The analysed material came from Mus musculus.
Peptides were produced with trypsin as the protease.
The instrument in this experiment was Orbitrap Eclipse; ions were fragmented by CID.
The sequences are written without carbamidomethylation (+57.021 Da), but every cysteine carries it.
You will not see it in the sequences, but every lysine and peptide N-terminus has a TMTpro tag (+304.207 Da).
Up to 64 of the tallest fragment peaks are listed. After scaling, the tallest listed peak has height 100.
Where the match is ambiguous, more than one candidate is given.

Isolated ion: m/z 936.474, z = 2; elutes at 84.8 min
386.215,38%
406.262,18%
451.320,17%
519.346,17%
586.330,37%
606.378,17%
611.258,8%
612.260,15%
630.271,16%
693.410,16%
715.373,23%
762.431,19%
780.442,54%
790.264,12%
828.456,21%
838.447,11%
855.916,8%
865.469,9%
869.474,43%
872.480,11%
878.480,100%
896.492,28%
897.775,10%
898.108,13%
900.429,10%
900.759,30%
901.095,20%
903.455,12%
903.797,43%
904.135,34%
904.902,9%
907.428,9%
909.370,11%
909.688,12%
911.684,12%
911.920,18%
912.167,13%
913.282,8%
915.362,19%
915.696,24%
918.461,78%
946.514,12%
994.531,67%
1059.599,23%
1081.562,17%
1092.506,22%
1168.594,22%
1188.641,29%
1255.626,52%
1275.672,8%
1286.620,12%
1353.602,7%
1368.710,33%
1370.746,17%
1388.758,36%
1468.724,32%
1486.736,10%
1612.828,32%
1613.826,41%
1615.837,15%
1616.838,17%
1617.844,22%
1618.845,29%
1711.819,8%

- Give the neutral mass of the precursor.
  1870.933 Da, calculated as (m/z − 1.00728) × 2.

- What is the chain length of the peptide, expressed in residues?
  15 residues in total.

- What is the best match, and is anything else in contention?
  TISSSPS[Phospho]IESLPGGR
Posterior probability: 99%
Could also be: -

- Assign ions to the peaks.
  * 386.215 = y4+
* 586.330 = y6+
* 715.373 = y7+
* 828.456 = y8+
* 1092.506 = y10+
* 1353.602 = y13+
* 406.262 = b1+
* 519.346 = b2+
* 606.378 = b3+
* 693.410 = b4+
* 780.442 = b5+
* 1286.620 = b9+
* 1486.736 = b11+
* 994.531 = y10-H3PO4+
* 1081.562 = y11-H3PO4+
* 1168.594 = y12-H3PO4+
* 1255.626 = y13-H3PO4+
* 1368.710 = y14-H3PO4+
* 762.431 = b5-H2O+
* 946.514 = b7-H3PO4+
* 1059.599 = b8-H3PO4+
* 1188.641 = b9-H3PO4+
* 1275.672 = b10-H3PO4+
* 1388.758 = b11-H3PO4+
* 1468.724 = b11-H2O+

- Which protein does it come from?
  TBC1 domain family member 5 (Tbc1d5, Q80XQ2), residues 559 to 573.